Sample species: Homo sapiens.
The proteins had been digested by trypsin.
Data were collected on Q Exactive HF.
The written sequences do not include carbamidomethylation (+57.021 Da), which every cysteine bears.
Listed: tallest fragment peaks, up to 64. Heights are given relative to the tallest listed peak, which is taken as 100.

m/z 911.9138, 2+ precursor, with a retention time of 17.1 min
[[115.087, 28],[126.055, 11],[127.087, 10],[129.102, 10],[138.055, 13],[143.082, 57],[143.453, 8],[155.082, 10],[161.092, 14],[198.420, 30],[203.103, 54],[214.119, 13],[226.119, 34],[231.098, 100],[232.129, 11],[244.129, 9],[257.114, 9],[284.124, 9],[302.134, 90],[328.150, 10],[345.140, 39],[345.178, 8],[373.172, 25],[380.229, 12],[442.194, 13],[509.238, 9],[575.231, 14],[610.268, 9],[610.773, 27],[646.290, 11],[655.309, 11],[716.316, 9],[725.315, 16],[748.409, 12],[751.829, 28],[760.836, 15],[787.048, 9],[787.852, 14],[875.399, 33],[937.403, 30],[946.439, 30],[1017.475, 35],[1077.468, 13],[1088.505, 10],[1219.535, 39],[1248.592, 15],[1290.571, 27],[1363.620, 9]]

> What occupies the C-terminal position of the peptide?
Alanine (A).

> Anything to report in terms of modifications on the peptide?
No, nothing to report.

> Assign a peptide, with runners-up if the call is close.
TEAASDPQHPAASEGAAAAA
Estimated confidence: secure, 99%
Other possibilities: -

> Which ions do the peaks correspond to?
161.09 is y2+ | 232.13 is y3+ | 1248.59 is y14+ | 1363.62 is y15+ | 231.10 is b2+ | 302.13 is b3+ | 373.17 is b4+ | 575.23 is b6+ | 937.40 is b9+ | 725.32 is b15++ | 760.84 is b16++ | 143.08 is y2-H2O+ | 214.12 is y3-H2O+ | 284.12 is b3-H2O+ | 442.19 is b5-H2O+ | 716.32 is b15-H2O++ | 751.83 is b16-H2O++ | 203.10 is a2+ | 345.18 is a4+ | 226.12 is internal-PQ | 345.14 is internal-AASD

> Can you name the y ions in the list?
y2, y3, y14 and y15.

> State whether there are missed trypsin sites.
Zero missed sites.